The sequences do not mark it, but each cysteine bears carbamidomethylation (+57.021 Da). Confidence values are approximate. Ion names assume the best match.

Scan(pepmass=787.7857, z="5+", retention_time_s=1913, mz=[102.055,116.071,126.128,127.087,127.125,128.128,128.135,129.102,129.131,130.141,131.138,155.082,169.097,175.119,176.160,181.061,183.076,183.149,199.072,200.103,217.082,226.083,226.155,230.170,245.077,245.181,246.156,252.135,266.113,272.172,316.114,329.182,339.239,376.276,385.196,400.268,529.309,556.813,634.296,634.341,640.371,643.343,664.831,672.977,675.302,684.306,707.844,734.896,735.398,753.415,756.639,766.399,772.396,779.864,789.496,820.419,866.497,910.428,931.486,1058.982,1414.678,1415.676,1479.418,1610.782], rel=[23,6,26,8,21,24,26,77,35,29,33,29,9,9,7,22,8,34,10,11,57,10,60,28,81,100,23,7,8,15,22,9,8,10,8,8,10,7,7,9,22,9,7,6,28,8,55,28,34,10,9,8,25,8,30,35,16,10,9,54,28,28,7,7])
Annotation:
ion	m/z
y1	175.12
y2	272.17
y3	400.27
y4	529.31
y13	1414.68
y13++	707.84
y15++	820.42
y26+++	931.49
b2	245.08
b3	316.11
y6-H2O++	385.20
a2	217.08
int(PLK)	339.24
imm(E)	102.06
y13 isotope	1415.68
Peptide: DEAQNEGPATESEAPLKEDGLLPKPLSSGGEEEEKPR with an M+1 precursor
Estimated probability: 90%
Other possibilities: nothing close
PTMs: none; Theoretical neutral mass: 3932.8763 Da; Source protein: Cell cycle and apoptosis regulator protein 2 (CCAR2, Q8N163); Position in protein: 600-636; Protein's organism: Homo sapiens; Observed mass: 3933.892 Da (M+1 peak); Residues whose order the peaks leave open: D1-E2, Q4-E11, S12-L22, P23-K24, P25-E33

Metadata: The sample derives from Homo sapiens. Sample conditions: strain: U1810; material: lung cancer cell line cells; time: 32 h after transfection; method: TMT-10plex, HiRIEF, Q Exactive. For digestion, trypsin was used. Tandem mass spectra were obtained by HCD.